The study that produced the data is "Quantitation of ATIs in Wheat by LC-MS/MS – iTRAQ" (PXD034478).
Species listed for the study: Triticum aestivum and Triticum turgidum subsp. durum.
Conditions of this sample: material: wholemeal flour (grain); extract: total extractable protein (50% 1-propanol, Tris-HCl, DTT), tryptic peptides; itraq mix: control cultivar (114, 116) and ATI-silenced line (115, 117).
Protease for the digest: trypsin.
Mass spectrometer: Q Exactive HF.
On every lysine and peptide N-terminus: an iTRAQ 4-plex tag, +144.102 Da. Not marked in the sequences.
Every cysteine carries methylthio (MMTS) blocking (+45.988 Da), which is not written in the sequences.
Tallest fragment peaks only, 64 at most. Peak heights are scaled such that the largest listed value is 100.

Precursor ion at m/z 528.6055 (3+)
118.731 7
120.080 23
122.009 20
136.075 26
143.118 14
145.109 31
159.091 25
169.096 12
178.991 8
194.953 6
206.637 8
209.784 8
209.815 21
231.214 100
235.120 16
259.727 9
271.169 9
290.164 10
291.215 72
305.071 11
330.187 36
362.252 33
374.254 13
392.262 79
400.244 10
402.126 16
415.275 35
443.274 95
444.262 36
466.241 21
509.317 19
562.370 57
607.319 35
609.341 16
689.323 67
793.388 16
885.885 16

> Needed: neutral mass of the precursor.
1582.795 Da, which is the difference m/z − 1.00728 multiplied by 3.

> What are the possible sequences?
#1 ANIPCLCAGLTK, probability 0.99

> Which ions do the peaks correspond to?
145.11 cleaved tag; 291.22 y1+; 330.19 b2+; 374.25 y2-H2O+; 392.26 y2+; 415.28 a3+; 443.27 b3+; 562.37 y4+; 689.32 b5+

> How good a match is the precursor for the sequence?
m/z calculated: 528.6055. Resulting error: 0.0 ppm.

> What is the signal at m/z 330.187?
The peak at m/z 330.187 is the ion b2+, which here means the first 2 residues (AN), charge 1+.

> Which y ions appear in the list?
y1, y2 and y4.

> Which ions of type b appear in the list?
b2, b3 and b5.